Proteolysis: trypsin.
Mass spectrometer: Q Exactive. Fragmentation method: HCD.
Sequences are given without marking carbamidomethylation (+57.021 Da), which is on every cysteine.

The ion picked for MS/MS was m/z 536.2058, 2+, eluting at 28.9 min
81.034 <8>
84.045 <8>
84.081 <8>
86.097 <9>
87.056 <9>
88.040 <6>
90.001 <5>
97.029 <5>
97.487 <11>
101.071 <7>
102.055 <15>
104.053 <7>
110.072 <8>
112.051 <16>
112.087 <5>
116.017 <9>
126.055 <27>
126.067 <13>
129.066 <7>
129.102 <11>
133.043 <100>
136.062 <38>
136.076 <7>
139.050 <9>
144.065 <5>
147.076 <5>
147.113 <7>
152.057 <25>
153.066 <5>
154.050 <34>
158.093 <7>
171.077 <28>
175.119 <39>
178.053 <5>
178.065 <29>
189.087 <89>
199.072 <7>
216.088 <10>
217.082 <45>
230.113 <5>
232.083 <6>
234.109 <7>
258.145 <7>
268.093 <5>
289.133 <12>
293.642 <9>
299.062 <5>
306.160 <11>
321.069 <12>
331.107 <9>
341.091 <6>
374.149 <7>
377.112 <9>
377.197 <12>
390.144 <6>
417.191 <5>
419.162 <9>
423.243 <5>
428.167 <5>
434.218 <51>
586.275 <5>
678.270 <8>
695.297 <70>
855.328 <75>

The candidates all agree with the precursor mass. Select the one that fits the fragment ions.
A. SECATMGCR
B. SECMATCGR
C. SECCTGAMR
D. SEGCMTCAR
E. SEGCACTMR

SECCTGAMR, choice C. Matched b and y ions stand at 6 for A, 6 for B, 9 for C, 4 for D and 5 for E.

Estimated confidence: 99%
Peak assignments:
84.045	Imm-E-H2O
101.071	GA-CO internal
102.055	Imm-E
104.053	Imm-M
112.087	Imm-R-NH3
129.066	GA internal
133.043	Imm-C(cam)
158.093	y1-NH3
175.119	y1
189.087	a2
199.072	b2-H2O
217.082	b2
230.113	TGA internal
289.133	y2-NH3
306.160	y2
321.069	CC internal
377.112	b3
377.197	y3
390.144	CTGA internal
417.191	y4-NH3
419.162	y7-H2O++
428.167	y7++
434.218	y4
678.270	y6-NH3
695.297	y6
855.328	y7